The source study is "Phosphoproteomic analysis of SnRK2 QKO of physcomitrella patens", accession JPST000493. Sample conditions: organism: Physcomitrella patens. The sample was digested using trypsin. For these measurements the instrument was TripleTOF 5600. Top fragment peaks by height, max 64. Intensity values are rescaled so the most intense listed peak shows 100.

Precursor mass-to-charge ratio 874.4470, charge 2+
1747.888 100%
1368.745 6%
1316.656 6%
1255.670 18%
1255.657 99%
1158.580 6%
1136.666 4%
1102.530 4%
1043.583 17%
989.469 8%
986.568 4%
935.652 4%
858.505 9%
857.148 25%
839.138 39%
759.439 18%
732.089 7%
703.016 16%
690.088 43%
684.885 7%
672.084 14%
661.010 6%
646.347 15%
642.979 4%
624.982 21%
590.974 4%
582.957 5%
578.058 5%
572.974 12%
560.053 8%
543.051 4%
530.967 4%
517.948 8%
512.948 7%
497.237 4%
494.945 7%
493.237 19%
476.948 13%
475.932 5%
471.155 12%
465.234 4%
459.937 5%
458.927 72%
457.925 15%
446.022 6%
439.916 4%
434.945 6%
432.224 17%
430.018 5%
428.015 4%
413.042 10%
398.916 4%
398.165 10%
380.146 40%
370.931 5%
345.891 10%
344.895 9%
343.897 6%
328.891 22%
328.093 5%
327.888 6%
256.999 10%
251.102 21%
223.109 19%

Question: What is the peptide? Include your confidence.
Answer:
1. SYELPDGQVITIGAER (almost certain)

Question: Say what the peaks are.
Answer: 1747.888 parent+, 380.146 b(3)+, 251.102 b(2)+, 223.109 a(2)+, 493.237 b(4)+, 759.439 y(7)+, 1255.670 y(12)+, 1043.583 y(10)+, 432.224 y(4)+, 646.347 y(6)+, 398.165 internal-PDGQ, 858.505 y(8)+, 989.469 b(9)+, 684.885 y(13)++, 1368.745 y(13)+, 1316.656 b(12)+, 465.234 a(4)+, 497.237 internal-PDGQV, 986.568 y(9)+, 1102.530 b(10)+